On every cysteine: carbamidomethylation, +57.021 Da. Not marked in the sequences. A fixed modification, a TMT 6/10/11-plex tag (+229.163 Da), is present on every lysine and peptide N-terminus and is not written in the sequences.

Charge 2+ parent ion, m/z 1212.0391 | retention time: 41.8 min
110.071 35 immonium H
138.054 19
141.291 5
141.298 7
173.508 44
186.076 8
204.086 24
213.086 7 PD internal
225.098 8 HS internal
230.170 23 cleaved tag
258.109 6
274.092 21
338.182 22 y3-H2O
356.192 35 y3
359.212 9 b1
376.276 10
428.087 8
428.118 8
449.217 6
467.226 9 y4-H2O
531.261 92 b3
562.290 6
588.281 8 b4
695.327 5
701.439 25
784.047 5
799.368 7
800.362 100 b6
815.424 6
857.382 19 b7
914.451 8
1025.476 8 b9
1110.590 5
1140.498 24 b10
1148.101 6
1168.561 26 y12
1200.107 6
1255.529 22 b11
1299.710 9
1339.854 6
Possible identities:
#1 EGDGPDGPADDGAGAQADLEHSL: 90%
Theoretical neutral mass: 2422.0723 Da
Matched intensity: 63%
Cleavages seen: 9 of 22
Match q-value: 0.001
Taxon: Homo sapiens
Neutral mass: 2422.064 Da
Cleavage: one end was not made by the enzyme
Residues whose order the peaks leave open: G2-D3, P5-D6, P8-A9, G12-E20, H21-L23

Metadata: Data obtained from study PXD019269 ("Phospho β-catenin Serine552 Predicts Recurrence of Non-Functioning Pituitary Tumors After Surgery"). The biological source of the sample is Homo sapiens. Sample conditions: material: pituitary tumour tissue; clinical group: non-functioning pituitary tumour; extract: TiO2 phosphopeptide enrichment; tmt channels: non-invasive/non-recurrent (126), invasive (127, 129), recurrent (130); fraction: bRPLC fraction 6. Proteins were cut into peptides with trypsin. Peptides were fragmented with HCD and the spectra were recorded on LTQ Orbitrap.